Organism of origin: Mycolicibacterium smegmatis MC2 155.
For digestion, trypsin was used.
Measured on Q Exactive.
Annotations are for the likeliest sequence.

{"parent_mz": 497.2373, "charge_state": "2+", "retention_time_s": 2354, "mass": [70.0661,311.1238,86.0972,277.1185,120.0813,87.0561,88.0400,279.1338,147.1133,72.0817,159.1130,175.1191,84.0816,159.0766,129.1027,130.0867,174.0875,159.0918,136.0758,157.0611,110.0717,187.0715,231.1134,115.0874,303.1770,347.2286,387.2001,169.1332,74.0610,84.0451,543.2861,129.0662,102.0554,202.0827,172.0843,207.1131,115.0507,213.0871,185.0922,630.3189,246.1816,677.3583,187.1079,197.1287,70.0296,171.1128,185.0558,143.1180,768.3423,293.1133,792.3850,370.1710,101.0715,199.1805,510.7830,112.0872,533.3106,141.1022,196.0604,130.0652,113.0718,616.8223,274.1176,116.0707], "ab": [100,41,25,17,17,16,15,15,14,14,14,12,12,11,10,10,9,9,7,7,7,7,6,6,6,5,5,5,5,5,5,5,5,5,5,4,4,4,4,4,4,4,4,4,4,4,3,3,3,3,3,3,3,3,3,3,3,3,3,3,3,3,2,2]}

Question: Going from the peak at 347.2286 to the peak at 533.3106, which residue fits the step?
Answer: The two peaks differ by 186.0820; this matches tryptophan (W), residue mass 186.0793.

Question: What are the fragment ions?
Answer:
- y1 +K, 147.11
- y2 +V, 246.18
- y3 +T, 347.23
- y4 +W, 533.31
- y6 +GS, 677.36
- y7 +D, 792.39
- b2 +NS, 202.08
- y1-H2O, 129.10
- y1-NH3, 130.09
- b2-NH3, 185.06
- a1, 87.06
- a2, 174.09
- immonium V, 72.08
- immonium T, 74.06
- immonium K-NH3, 84.08
- immonium D, 88.04
- immonium W, 159.09

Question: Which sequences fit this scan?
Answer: NSDGSWTVK
Est. probability: 99%

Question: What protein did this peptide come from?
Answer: Probable malate:quinone oxidoreductase (mqo, A0QVL2), residues 218 to 226.

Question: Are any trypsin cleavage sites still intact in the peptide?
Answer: Missed sites: 0.